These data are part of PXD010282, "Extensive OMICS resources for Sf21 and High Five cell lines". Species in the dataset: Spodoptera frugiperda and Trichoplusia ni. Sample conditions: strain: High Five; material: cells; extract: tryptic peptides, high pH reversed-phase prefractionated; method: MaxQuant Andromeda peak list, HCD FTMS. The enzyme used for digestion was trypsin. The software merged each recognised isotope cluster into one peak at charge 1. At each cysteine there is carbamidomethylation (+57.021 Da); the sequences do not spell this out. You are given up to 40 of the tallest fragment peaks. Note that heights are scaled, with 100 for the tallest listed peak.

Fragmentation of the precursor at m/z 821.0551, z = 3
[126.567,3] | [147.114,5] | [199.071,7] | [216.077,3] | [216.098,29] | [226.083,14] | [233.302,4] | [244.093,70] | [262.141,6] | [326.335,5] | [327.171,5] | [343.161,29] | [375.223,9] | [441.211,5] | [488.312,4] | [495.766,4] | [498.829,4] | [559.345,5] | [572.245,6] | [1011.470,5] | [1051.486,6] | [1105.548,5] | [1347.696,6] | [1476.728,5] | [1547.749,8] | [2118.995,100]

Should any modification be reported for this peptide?
None.

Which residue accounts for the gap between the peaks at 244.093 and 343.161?
Subtraction gives 99.068, which matches the residue mass of valine (V) (99.068).

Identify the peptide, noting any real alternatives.
NEVPTQNMAENKDDSTQALLDK
P(correct): 0.99

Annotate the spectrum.
y1 = 147.11, a2 = 216.10, b2-H2O = 226.08, b2 = 244.09, y2 = 262.14, b3 = 343.16, y3 = 375.22, PTQN internal = 441.21, y4 = 488.31, y9 2+ = 495.77, y5 = 559.35, y18 2+ = 1011.47, y19-NH3 2+ = 1051.49, y10 = 1105.55, y12 = 1347.70, y13 = 1476.73, y14 = 1547.75, y19 = 2119.00

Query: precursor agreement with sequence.
m/z (calc) = 821.0552; error = -0.2 ppm.

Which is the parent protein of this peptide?
PAX-interacting protein 1 (LOC118274592, A0A9R0DSY8, Spodoptera frugiperda), residues 223 to 244; it is shared, with other genes numbering 2.